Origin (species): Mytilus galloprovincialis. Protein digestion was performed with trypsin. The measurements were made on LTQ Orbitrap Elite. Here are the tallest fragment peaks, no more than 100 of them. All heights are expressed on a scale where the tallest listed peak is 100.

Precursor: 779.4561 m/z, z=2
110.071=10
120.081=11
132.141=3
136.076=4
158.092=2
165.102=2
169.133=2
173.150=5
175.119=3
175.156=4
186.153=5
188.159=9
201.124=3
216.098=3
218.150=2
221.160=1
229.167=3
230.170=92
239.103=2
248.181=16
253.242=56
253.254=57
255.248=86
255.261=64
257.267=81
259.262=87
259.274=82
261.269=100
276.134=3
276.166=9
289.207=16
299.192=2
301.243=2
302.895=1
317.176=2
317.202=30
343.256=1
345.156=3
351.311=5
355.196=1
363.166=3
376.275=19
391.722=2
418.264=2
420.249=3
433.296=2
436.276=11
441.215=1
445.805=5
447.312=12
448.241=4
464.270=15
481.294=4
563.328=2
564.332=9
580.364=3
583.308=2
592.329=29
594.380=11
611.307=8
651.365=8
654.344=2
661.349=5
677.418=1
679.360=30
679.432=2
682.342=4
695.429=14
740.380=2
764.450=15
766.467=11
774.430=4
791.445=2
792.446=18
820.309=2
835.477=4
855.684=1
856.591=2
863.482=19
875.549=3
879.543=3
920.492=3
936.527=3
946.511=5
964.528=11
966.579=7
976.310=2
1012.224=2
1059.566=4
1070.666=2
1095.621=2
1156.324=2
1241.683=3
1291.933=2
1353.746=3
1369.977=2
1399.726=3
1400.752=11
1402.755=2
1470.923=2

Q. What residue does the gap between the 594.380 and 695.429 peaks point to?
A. Gap: 101.049 | Match: threonine (T) | Residue mass: 101.048

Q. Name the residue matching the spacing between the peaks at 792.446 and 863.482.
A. Observed difference: 71.036. Matching residue: alanine (A). Residue mass: 71.037.

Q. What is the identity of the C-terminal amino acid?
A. K (lysine).

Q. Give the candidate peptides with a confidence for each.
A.
  [TMT6plex]-SFQSLATFAK[TMT6plex] (prob. 99%)

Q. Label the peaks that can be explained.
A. [(120.081, "Imm-F"), (230.170, "intact tag"), (289.207, "a1"), (317.202, "b1"), (345.156, "int. FQS-H2O"), (363.166, "int. FQS"), (376.275, "y1"), (436.276, "a2"), (447.312, "y2"), (464.270, "b2"), (564.332, "a3"), (592.329, "b3"), (594.380, "y3"), (651.365, "a4"), (661.349, "b4-H2O"), (677.418, "y4-H2O"), (679.360, "b4"), (695.429, "y4"), (764.450, "a5"), (766.467, "y5"), (774.430, "b5-H2O"), (792.446, "b5"), (863.482, "b6"), (879.543, "y6"), (946.511, "b7-H2O"), (964.528, "b7"), (966.579, "y7")]

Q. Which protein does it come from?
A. Large subunit ribosomal protein L20 (MGAL_10B084252, A0A8B6H4U5), residues 122 to 131.

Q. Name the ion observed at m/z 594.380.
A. The ion at m/z 594.380 is y3, corresponding to the last 3 residues (FAK), charge 1+.

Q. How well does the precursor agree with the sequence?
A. Calculated m/z: 779.4557; error: +0.5 ppm.

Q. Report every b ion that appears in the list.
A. b1, b2, b3, b4, b5, b6 and b7.